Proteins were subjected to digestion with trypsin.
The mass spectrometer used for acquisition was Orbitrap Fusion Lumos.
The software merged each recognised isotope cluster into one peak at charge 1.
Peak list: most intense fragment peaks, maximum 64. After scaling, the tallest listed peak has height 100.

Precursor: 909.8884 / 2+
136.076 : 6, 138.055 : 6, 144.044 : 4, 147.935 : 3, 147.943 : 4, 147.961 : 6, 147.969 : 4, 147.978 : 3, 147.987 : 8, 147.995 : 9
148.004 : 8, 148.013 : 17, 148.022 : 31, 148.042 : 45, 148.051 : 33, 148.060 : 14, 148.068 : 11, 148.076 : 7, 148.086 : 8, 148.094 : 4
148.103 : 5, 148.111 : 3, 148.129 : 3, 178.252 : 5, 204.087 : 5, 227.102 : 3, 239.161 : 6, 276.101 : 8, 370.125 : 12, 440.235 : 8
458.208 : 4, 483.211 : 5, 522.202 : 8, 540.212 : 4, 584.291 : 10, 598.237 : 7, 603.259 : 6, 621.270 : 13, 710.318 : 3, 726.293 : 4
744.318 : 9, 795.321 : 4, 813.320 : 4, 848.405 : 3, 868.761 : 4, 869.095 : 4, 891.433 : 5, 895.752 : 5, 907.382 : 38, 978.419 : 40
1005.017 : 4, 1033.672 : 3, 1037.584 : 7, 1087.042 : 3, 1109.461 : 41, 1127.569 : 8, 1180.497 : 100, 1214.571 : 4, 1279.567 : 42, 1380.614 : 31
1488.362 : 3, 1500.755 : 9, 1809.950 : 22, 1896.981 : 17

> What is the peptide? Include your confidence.
SGMYTVAMAYC[+57.0215]GSGNNK[+8.0142], 99%

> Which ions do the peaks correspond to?
Y immonium: 136.076
b3: 276.101
y4: 440.235
b5-H2O: 522.202
b5: 540.212
y6: 584.291
b6-H2O: 621.270
b7: 710.318
y7: 744.318
y8: 907.382
y9: 978.419
y10: 1109.461
y11: 1180.497
y12: 1279.567
y13: 1380.614

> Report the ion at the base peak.
m/z: 1180.497 | Ion: y11 | Description: the last 11 residues (AMAYCGSGNNK), charge 1+